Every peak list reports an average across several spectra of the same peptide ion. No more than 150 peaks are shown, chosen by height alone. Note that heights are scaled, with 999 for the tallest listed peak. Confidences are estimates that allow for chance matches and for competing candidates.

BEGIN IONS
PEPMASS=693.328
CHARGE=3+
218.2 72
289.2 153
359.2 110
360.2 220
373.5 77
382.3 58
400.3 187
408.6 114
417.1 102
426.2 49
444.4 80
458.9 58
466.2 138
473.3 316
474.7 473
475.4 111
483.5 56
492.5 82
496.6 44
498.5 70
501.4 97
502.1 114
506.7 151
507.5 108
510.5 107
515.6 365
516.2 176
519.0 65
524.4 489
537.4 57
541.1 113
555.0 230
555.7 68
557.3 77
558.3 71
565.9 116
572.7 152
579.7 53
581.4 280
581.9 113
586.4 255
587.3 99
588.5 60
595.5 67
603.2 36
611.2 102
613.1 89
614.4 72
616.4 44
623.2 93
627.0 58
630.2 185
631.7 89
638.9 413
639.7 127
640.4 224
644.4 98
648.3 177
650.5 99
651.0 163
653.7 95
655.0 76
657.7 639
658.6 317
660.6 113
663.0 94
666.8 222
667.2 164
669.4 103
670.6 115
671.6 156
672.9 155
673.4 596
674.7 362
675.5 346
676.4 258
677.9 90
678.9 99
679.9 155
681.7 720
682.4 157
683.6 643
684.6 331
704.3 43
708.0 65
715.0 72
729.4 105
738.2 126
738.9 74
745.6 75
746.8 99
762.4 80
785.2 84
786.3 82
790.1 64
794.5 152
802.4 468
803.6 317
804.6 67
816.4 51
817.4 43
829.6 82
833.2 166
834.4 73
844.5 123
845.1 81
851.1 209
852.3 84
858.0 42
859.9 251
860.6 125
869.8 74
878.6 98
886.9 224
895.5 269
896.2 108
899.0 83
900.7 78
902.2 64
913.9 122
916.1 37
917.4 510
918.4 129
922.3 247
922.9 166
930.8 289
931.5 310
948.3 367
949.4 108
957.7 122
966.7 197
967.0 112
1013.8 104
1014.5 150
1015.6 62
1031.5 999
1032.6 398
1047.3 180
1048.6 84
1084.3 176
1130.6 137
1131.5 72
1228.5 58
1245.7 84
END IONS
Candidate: M(+15.99)KDQENADVNDESILAAAK - 0.99
PTMs: oxidation on M1
Formula: C84H140N24O35S
Theoretical neutral mass: 2076.9634 Da
Share of listed intensity explained: 36%
Source protein: ATP-dependent RNA helicase dbp9 (dbp9, O60080)
Species: Schizosaccharomyces pombe
Fragment matches: 1031.5 = y10, 673.4 = y7, 917.4 = y9, 524.4 = b9++, 474.7 = b8++, 802.4 = y8, 638.9 = b11++, 1032.6 = y10 isotope, 948.3 = b8, 473.3 = y5, 930.8 = b17++, 581.4 = b10++, 895.5 = b16++, 586.4 = y6, 859.9 = b15++, 360.2 = y4, 966.7 = b18++, 648.3 = b5, 516.2 = y10++, 289.2 = y3, 1130.6 = y11, 918.4 = y9 isotope, 844.5 = y16++, 565.9 = y11++, 949.4 = b8 isotope, 417.1 = b7++, 746.8 = b13++, 587.3 = y6 isotope, 623.2 = y12++, 1245.7 = y12, 218.2 = y2, 1131.5 = y11 isotope

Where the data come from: Taxon: Schizosaccharomyces pombe. Ions fragmented via CID. Low-resolution MS/MS; allow 0.5 m/z on fragment masses.